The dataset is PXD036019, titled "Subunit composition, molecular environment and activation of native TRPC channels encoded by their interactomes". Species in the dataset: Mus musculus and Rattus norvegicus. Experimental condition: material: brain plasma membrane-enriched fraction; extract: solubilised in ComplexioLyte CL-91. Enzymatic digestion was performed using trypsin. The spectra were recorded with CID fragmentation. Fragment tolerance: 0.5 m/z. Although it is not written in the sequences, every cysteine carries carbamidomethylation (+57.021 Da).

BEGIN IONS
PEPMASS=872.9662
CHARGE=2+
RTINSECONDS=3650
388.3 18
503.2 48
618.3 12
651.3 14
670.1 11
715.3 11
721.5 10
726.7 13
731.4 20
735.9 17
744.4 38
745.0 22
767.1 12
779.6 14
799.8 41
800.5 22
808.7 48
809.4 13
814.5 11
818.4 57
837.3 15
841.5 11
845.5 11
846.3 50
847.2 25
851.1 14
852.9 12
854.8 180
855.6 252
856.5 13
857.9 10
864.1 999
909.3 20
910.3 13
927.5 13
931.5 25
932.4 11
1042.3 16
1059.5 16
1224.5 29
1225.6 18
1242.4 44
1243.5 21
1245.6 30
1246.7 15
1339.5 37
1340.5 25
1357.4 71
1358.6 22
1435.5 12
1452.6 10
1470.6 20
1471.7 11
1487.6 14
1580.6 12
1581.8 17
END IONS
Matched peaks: 503.2 -> y4 | 818.4 -> y7 | 931.5 -> y8 | 1245.6 -> y10 | 744.4 -> y12++ | 808.7 -> y13++ | 1242.4 -> b10 | 1357.4 -> b11 | 800.5 -> y7-H2O | 909.3 -> b7-H2O | 1224.5 -> b10-H2O | 1339.5 -> b11-H2O | 864.1 -> p-H2O++ | 932.4 -> y8 iso1 | 1243.5 -> b10 iso1 | 1246.7 -> y10 iso1
Interpretation: EKNQWQLSLDDLKK
Match confidence: high, 99%
Theoretical neutral mass: 1743.9155 Da | Error: +1.3 ppm | Bonds covered: 7 of 13 | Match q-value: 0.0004 | Protein match: 2',3'-cyclic-nucleotide 3'-phosphodiesterase (Cnp, P13233) | Species: Rattus norvegicus | Neutral mass: 1743.918 Da | Order taken from the database: N3-Q4, W5-Q6, S8-D10, L12-K14